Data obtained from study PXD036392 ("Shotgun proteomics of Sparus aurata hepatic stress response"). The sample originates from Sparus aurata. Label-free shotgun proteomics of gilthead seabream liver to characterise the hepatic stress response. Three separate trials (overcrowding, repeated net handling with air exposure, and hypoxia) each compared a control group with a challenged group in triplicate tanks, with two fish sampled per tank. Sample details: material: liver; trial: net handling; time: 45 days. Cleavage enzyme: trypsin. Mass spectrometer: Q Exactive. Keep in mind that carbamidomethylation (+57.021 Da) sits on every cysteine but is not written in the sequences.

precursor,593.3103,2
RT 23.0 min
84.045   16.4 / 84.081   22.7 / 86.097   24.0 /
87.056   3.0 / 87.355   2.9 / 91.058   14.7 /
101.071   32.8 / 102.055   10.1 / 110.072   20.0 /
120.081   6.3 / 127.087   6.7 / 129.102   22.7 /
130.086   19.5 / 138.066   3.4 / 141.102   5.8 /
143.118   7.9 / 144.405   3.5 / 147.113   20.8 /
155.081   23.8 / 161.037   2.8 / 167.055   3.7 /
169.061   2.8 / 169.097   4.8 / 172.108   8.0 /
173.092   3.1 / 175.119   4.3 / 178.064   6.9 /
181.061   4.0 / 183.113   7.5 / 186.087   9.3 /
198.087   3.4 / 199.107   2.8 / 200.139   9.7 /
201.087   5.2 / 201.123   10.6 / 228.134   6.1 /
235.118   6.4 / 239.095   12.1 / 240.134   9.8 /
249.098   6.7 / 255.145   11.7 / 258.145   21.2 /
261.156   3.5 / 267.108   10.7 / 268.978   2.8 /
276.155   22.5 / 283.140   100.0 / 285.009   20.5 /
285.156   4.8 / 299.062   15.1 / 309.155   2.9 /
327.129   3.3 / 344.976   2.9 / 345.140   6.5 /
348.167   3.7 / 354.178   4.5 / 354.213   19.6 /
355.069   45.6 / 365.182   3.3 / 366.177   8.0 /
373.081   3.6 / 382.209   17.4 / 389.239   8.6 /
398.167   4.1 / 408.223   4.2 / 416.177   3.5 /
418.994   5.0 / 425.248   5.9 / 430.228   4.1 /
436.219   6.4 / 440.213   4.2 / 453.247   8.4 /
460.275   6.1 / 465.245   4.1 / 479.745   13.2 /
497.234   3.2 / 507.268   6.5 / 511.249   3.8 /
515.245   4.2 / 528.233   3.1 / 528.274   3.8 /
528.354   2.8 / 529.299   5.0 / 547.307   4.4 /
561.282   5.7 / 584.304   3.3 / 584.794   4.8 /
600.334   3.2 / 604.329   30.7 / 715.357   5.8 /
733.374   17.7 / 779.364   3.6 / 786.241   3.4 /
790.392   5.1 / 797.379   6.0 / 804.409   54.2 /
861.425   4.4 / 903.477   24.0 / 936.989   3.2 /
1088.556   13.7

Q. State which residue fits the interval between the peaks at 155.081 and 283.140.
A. That is a gap of 128.059, so it matches glutamine (Q) (residue mass 128.059).

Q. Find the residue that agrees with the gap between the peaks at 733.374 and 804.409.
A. A difference of 71.035 is observed; it matches alanine (A), residue mass 71.037.

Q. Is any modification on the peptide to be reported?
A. No, none to report.

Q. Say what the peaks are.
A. immonium E-H2O (84.045), immonium K-NH3 (84.081), immonium L/I (86.097), immonium Q (101.071), immonium E (102.055), a2 (127.087), y1-H2O (129.102), y1-NH3 (130.086), y1 (147.113), b2 (155.081), int. AE-CO (173.092), int. GQ (186.087), int. QV-CO (200.139), int. AE (201.087), int. QV (228.134), a3 (255.145), y2-H2O (258.145), y2 (276.155), b3 (283.140), int. GQV (285.156), int. AEGS (345.140), a4 (354.213), b4-NH3 (365.182), b4 (382.209), y3 (389.239), a5 (425.248), b5-NH3 (436.219), b5 (453.247), y4 (460.275), y10-H2O 2+ (507.268), y5-H2O (529.299), y5 (547.307), precursor-H2O 2+ (584.304), precursor-NH3 2+ (584.794), y6 (604.329), y7-H2O (715.357), y7 (733.374), b9-H2O (779.364), b9 (797.379), y8 (804.409), y9 (903.477), y11 (1088.556)

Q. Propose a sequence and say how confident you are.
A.
* PGQVAEGSAIEK, probability 99%

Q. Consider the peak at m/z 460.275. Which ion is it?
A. mz=460.275; ion=y4; description=the last 4 residues (AIEK), charge 1+